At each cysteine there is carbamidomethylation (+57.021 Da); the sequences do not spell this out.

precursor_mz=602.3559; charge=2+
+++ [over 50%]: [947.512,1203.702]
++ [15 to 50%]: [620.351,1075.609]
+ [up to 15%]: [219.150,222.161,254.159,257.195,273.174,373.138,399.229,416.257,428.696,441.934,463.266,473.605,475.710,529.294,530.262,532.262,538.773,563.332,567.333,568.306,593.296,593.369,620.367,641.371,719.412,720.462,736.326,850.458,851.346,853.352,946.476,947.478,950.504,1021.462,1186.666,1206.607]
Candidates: {"KKPMVGFIAGR": "near certain"}
Share of listed intensity explained: 82%; Bond coverage: 7 of 10; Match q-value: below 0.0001; Source protein: Succinate--CoA ligase [ADP-forming] subunit alpha (sucD, A0A0H3C3C4); Organism: Caulobacter vibrioides; Neutral mass: 1202.697 Da
What each peak is:
* 257.195 = b2
* 399.229 = y4-NH3
* 416.257 = y4
* 563.332 = y5
* 567.333 = b5-NH3
* 620.351 = y6
* 641.371 = b6
* 719.412 = y7
* 850.458 = y8
* 947.512 = y9
* 1075.609 = y10
* 1203.702 = p

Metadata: Origin (species): Caulobacter vibrioides NA1000. Periplasmic/OM extraction with Zwittergent, FASP digestion with trypsin or trypsin/Glu-C, nanoElute C18 column, timsTOF Pro PASEF, Mascot search. Sample details: strain: NA1000; medium: PYE. Digested with trypsin. Note that the instrument was timsTOF Pro.